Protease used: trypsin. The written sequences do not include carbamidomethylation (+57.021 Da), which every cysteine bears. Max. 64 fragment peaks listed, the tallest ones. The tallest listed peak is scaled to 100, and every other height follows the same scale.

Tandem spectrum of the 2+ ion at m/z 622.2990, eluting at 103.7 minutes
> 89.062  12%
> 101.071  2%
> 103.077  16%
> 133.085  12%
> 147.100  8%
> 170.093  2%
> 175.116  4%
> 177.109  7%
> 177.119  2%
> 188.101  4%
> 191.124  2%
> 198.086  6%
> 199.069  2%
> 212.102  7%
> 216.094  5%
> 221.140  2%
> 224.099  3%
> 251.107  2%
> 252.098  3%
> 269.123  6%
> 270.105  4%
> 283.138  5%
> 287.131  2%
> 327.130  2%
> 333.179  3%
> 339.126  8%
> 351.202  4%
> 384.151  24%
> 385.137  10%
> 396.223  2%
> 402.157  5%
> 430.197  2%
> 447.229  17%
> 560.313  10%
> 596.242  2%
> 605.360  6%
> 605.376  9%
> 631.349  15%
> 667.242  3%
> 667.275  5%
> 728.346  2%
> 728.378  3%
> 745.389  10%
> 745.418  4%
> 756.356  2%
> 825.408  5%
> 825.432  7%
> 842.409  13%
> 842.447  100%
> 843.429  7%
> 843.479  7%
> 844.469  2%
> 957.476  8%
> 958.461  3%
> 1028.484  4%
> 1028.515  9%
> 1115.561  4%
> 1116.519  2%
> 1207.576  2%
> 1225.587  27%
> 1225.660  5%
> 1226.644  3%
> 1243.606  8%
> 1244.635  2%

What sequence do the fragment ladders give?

Charge 2+ and m/z 622.2990 put the neutral mass of the precursor at 1242.583 Da.

y series, C-terminal residue first, counted from water plus a proton (19.018):
y1 175.116: +156.098 = R
y? 447.229: +272.113 = a stretch of undetermined residues
y? 560.313: +113.084 = L/I
y? 631.349: +71.036 = A
y? 745.389: +114.040 = N
y? 842.447: +97.058 = P
y? 957.476: +115.029 = D
y? 1028.515: +71.039 = A
y? 1115.561: +87.046 = S
Taking the last y ion from MH+ leaves 128.03 = Q

Series: b; read from: N-terminus; start: a proton (1.007):
b2 216.094: +215.087 = a gap, perhaps N + T, or Q + S
b3 287.131: +71.037 = A
b4 402.157: +115.026 = D

From these steps alone: QSADPNAL[272.113 Da]R. L is written for L/I.

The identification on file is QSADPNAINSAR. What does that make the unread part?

272.113 Da is NSA, whose residues add up to 272.112.
Peptide mass: 1242.595 Da (calculated).

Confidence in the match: 99%
Explained peaks:
175.116: y1
447.229: y4
560.313: y5
631.349: y6
745.389: y7
842.447: y8
957.476: y9
1028.515: y10
1115.561: y11
216.094: b2
287.131: b3
402.157: b4
430.197: y4-NH3
728.378: y7-NH3
825.432: y8-NH3
198.086: b2-H2O
199.069: b2-NH3
269.123: b3-H2O
270.105: b3-NH3
384.151: b4-H2O
385.137: b4-NH3
596.242: b6-NH3
667.275: b7-NH3
101.071: a1
188.101: a2
212.102: int(PN)
283.138: int(PNA)
327.130: int(DPN)
396.223: int(PNAI)